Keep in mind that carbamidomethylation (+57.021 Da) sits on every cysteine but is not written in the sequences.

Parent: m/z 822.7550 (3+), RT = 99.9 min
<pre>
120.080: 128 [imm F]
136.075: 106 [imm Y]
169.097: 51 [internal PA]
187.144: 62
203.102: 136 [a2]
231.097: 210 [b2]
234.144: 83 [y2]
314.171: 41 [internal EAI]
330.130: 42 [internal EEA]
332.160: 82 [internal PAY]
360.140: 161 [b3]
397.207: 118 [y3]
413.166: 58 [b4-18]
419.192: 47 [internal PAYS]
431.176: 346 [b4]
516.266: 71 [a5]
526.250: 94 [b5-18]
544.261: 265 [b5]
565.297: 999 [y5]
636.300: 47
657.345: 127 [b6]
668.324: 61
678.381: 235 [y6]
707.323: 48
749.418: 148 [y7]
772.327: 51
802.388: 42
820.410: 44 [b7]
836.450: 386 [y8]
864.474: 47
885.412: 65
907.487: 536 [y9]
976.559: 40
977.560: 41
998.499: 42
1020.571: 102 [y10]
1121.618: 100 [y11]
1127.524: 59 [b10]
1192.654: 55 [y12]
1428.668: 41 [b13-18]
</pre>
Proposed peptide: TEEAIIYSYGFATIASAIPAYSK
ID confidence: 0.99
Other possibilities: nothing close
Monoisotopic mass: 2465.2366 Da
Mass error: +2.7 ppm
Explained intensity: 90%
Cleavages seen: 17 of 22
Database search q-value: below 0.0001
From protein: Serine palmitoyltransferase 1 (SPTLC1, O15269)
Species: Homo sapiens
Order not shown by the fragments: T1-E2, S8-G10, P19-A20, S22-K23

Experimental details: The analysed material came from Homo sapiens. Sample conditions: strain: U2OS; material: cells; genotype: overexpression of TMEM55B-GFP; extract: GFP immunoprecipitation, gel bands. Protease: trypsin. The fragmentation method was HCD, and the measurements were made on Orbitrap Fusion Lumos.